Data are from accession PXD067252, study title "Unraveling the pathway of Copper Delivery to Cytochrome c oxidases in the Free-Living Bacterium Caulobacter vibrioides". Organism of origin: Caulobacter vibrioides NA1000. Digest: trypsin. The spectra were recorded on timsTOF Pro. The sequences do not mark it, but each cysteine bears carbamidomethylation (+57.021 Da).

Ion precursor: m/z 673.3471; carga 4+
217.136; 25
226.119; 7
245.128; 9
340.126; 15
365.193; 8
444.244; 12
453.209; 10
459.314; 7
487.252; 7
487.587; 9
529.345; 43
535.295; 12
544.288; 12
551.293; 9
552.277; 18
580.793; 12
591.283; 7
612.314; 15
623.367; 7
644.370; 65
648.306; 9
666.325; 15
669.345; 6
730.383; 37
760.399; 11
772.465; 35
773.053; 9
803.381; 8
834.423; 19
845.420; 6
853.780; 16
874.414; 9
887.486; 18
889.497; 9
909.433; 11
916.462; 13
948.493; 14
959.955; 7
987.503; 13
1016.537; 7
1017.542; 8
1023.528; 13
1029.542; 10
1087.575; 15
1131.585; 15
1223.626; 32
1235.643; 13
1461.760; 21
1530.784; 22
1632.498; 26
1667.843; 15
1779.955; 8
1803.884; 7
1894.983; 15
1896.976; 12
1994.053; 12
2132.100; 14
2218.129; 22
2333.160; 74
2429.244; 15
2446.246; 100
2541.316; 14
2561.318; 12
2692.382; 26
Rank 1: MLIDSHVNLHAPQFAEDKDAVIAR
Certainty: 0.99
Lower-ranked matches: none in contention
Modified residues: none
Formula: C118H188N34O36S
Monoisotopic mass: 2689.3646 Da
Mass error: -2.0 ppm
Bonds covered: 15 of 23
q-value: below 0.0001
Neutral mass: 2689.359 Da
Order not shown by the fragments: S5-H6, N8-L9, P12-F14, A20-R24
Annotation: {"529.345": "y5", "644.370": "y6", "772.465": "y7", "887.486": "y8", "444.244": "y8 2+", "1016.537": "y9", "1087.575": "y10", "544.288": "y10 2+", "730.383": "y13 2+", "487.252": "y13 3+", "1530.784": "y14", "1667.843": "y15", "834.423": "y15 2+", "1894.983": "y17", "1994.053": "y18", "2218.129": "y20", "2333.160": "y21", "2446.246": "y22", "1223.626": "y22 2+", "612.314": "y22 4+", "853.780": "y23 3+", "245.128": "b2", "1023.528": "b9", "580.793": "b10 2+", "1803.884": "b16", "959.955": "b17 2+", "2429.244": "y22-NH3", "2541.316": "y23-H2O", "217.136": "a2", "226.119": "int PQ", "340.126": "int DSH", "365.193": "int NLH", "453.209": "int IDSH", "487.587": "y13 3+ isotope", "1017.542": "y9 isotope"}